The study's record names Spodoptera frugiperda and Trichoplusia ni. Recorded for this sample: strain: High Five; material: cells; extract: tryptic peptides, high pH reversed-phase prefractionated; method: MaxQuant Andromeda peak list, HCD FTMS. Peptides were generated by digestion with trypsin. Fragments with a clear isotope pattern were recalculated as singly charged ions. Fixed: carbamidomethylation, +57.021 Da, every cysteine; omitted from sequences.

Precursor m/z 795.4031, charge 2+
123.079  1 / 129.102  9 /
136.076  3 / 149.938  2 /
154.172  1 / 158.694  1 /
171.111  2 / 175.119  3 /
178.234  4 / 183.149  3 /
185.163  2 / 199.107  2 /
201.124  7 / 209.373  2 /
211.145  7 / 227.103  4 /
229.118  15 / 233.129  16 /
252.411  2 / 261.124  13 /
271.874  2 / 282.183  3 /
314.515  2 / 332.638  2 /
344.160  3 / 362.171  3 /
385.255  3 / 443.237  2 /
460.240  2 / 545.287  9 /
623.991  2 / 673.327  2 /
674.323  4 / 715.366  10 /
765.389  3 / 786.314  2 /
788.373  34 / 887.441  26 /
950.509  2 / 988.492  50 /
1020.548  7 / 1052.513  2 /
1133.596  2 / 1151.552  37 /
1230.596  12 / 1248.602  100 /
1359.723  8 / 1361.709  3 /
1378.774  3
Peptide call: IDLPYTVNECPIR
Probability: 99%
Alternatives: none
PTMs: only the fixed ones
Explained intensity: 80%
Cleavages seen: 10 of 12
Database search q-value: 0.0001
Protein's organism: Trichoplusia ni
Matched peaks:
immonium Y 136.076
y1 175.119
internal LP-28 183.149
a2 201.124
internal LP 211.145
b2 229.118
internal PY-28 233.129
internal PY 261.124
internal PYT-18 344.160
internal PYT 362.171
y3 385.255
y4 545.287
y5 674.323
y6 788.373
y7 887.441
y8 988.492
y9 1151.552
y10-18 1230.596
y10 1248.602